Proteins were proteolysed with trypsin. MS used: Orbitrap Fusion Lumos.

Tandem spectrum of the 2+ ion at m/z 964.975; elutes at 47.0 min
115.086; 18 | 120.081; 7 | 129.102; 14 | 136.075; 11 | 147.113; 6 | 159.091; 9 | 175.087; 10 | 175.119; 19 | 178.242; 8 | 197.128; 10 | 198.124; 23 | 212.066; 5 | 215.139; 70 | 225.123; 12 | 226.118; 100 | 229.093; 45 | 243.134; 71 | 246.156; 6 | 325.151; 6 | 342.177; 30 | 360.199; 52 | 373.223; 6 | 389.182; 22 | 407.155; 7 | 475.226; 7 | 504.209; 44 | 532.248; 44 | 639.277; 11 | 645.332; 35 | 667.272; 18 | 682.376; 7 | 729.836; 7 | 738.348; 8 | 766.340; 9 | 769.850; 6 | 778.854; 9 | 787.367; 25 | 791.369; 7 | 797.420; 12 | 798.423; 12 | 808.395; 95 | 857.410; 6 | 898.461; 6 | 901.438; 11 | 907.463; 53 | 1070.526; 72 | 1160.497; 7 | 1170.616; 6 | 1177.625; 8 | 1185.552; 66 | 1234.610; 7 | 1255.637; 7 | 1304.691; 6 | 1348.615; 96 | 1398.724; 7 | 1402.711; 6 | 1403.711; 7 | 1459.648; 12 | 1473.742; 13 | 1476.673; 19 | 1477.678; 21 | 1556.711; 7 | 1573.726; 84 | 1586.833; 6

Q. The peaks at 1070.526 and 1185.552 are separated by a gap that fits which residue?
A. The spacing comes out at 115.026. That corresponds to aspartate (D), residue mass 115.027.

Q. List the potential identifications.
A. ELLPQYDYVYLGDNAR
Confidence: confident
Competing matches: none found

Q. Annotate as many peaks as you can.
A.
ion	m/z
y1	175.119
y2	246.156
y3	360.199
y4	475.226
y5	532.248
y6	645.332
y7	808.395
y8	907.463
y9	1070.526
y10	1185.552
y11	1348.615
y12	1476.673
y13	1573.726
y13++	787.367
b2	243.134
y7-NH3	791.369
y12-NH3	1459.648
y12-H2O++	729.836
y13-NH3	1556.711
y13-NH3++	778.854
b2-H2O	225.123
a2	215.139
PQ-CO internal	198.124
PQ internal	226.118
PQY internal	389.182
QYD internal	407.155
PQYD internal	504.209
PQYDY internal	667.272
PQYDYV internal	766.340
imm(Y)	136.075
y12 M+1	1477.678

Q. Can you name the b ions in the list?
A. b2.